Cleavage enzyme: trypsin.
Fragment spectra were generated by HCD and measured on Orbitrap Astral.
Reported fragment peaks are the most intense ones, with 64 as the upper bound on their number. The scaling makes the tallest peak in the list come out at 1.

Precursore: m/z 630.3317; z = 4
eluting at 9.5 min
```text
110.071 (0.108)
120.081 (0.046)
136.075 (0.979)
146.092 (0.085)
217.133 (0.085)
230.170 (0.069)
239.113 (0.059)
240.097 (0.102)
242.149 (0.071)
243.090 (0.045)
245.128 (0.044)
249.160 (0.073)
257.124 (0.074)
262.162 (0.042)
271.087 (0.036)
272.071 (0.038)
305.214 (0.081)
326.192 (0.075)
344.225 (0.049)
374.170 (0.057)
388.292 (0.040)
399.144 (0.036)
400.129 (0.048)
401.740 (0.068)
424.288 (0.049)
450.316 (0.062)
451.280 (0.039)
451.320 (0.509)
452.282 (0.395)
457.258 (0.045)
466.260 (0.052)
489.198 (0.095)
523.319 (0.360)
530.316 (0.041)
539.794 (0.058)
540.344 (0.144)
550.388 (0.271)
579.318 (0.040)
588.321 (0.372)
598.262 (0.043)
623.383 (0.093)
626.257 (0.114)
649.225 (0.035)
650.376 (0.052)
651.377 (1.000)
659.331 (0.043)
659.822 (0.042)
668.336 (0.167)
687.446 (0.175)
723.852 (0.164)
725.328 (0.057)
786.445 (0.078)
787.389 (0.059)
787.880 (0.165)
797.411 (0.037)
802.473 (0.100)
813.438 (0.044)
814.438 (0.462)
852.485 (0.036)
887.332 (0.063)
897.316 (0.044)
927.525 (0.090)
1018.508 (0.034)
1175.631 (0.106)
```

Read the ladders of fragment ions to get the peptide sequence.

With a charge of 4+, the precursor at m/z 630.3317 amounts to 2517.298 Da as a neutral molecule.

y ions: C-terminus first, starting mass water plus a proton (19.018):
y1 451.320: +432.302 = K(+304.21)
y2 550.388: +99.068 = V
y3 687.446: +137.058 = H
y4 802.473: +115.027 = D
y? 1175.631: +373.158 = an unassigned stretch
From the final y ion to the full peptide (MH+): 1342.67 = an unassigned stretch

b series, read from the N-terminus, starting from a proton (1.007):
b1 452.282: +451.275 = F with the terminal +304.21
b2 523.319: +71.037 = A
b3 651.377: +128.058 = Q
b4 814.438: +163.061 = Y
b5 927.525: +113.087 = L/I

From b 927.525, y 1175.631 and the neutral mass: 416.16 = an unassigned stretch

Sequence with mass gaps: (+304.21)-FAQYL{416.16}{373.158}DHVK(+304.21). Any L could be I.

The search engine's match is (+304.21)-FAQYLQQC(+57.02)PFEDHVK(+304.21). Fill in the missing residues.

Gap 416.16 -> QQC(+57.02) (416.148)
Gap 373.158 -> PFE (373.164)
The whole peptide comes to 2517.297 Da, against 2517.298 measured.

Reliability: 99%
Explained peaks: 451.320 -> y1, 550.388 -> y2, 687.446 -> y3, 344.225 -> y3^2, 802.473 -> y4, 401.740 -> y4^2, 466.260 -> y5^2, 539.794 -> y6^2, 1175.631 -> y7, 588.321 -> y7^2, 668.336 -> y8^2, 452.282 -> b1, 523.319 -> b2, 651.377 -> b3, 814.438 -> b4, 927.525 -> b5, 457.258 -> y5-18^2, 579.318 -> y7-18^2, 659.331 -> y8-18^2, 659.822 -> y8-17^2, 723.852 -> y9-17^2, 787.389 -> y10-18^2, 787.880 -> y10-17^2, 797.411 -> b4-17, 424.288 -> a1, 623.383 -> a3, 786.445 -> a4, 217.133 -> int. PF-28, 242.149 -> int. LQ, 245.128 -> int. PF, 257.124 -> int. QQ, 374.170 -> int. PFE, 489.198 -> int. PFED, 626.257 -> int. PFEDH, 725.328 -> int. PFEDHV, 110.071 -> imm H, 120.081 -> imm F, 136.075 -> imm Y, 305.214 -> whole tag